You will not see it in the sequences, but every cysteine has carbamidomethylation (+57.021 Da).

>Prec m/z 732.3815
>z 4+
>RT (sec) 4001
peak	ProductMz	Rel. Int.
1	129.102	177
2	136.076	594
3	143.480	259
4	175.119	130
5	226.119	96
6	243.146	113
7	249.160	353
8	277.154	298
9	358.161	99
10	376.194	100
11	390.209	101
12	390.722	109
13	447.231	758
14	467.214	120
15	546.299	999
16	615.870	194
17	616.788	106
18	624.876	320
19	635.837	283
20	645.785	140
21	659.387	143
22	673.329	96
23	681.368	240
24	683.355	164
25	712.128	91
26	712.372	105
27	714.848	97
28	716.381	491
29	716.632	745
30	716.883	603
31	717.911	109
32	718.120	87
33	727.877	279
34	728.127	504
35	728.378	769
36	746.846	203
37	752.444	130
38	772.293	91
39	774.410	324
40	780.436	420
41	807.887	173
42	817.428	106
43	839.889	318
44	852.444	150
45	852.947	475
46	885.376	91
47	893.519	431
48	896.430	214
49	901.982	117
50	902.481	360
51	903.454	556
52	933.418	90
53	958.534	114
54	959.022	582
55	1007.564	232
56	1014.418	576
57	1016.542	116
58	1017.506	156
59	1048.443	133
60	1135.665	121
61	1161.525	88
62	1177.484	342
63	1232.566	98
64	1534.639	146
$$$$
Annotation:
175.119 → y1
376.194 → y3
546.299 → y5
683.355 → y6
933.418 → y8
467.214 → y8 2+
1048.443 → y9
1161.525 → y10
1232.566 → y11
616.788 → y11 2+
673.329 → y12 2+
746.846 → y13 2+
839.889 → y14 2+
896.430 → y15 2+
1017.506 → y17 2+
681.368 → b6
780.436 → b7
390.722 → b7 2+
893.519 → b8
1007.564 → b9
1135.665 → b10
624.876 → b11 2+
717.911 → b12 2+
714.848 → y13-CH4SO 2+
807.887 → y14-CH4SO 2+
615.870 → b11-H2O 2+
752.444 → a7
716.381 → prec-CH4SO 4+
727.877 → prec-H2O 4+
728.127 → prec-NH3 4+
716.632 → prec-CH4SO 4+ isotope
716.883 → prec-CH4SO 4+ 2nd isotope
728.378 → prec-NH3 4+ isotope
Possible peptides: {"RPIEANVINKLWM(ox)IALDM(diox)SHGINSR": 0.90}
Molecular formula: C126H208N38O38S2; Precursor error: +0.5 ppm; Explained intensity: 53%; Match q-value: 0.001; Protein: Condensin complex subunit 1 (dpy-28, Q9U2M1); Location: 827-851; Measured neutral mass: 2925.497 Da

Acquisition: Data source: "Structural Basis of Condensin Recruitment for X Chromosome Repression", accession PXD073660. Species sampled: Caenorhabditis elegans. Sample details: treatment: BS3 cross-linking; dose: 0.5 mM BS3; extract: in-gel trypsin digest of cross-linked bands. Proteins were cut into peptides with trypsin. The instrument used was Orbitrap Ascend.